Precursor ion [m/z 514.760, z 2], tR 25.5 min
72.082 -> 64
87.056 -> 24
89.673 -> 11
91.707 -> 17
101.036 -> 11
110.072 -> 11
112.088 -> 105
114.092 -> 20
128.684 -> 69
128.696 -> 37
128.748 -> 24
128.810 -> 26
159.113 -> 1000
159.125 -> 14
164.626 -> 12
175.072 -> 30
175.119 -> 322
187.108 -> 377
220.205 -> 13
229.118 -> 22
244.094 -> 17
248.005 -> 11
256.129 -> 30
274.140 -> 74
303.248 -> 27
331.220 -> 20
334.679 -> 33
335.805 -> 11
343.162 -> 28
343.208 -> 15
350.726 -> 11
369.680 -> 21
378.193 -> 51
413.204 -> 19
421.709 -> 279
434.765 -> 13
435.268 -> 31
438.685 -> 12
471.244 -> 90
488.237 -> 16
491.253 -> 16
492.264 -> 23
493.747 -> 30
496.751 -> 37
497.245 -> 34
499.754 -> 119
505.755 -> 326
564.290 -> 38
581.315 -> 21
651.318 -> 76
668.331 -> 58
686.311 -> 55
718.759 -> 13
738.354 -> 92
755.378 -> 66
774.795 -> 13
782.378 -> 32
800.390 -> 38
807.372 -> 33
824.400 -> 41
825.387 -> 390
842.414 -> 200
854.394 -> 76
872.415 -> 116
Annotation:
175.119	y1 +R
331.220	y2 +R
581.315	y4 +SY
334.679	y5 2+ +S
755.378	y6 +S
378.193	y6 2+
842.414	y7 +S
421.709	y7 2+
471.244	y8 2+ +V
187.108	b2 +SV
274.140	b3 +S
854.394	b8
564.290	y4-NH3
651.318	y5-NH3
738.354	y6-NH3
369.680	y6-NH3 2+
824.400	y7-H2O
825.387	y7-NH3
256.129	b3-H2O
343.162	b4-H2O
159.113	a2
505.755	prec-H2O 2+
175.072	int(SS)
72.082	Imm-V
112.088	Imm-R-NH3
Match: SVSSSSYRR
ID confidence: 0.99
Modified residues: none | Elemental formula: C41H69N15O16 | Monoisotopic mass: 1027.5047 Da | From protein: Vimentin (VIM, P08670) | Residues: 5-13 | Species: Homo sapiens | Observed mass: 1027.505 Da | Residues whose order the peaks leave open: S6-Y7

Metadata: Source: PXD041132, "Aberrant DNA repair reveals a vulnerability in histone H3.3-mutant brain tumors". Sample organism: Homo sapiens. Sample details: strain: U2OS; material: cells (histone gel bands from total extract). The proteins were cleaved with trypsin. Instrument: Q Exactive HF; fragmentation: HCD.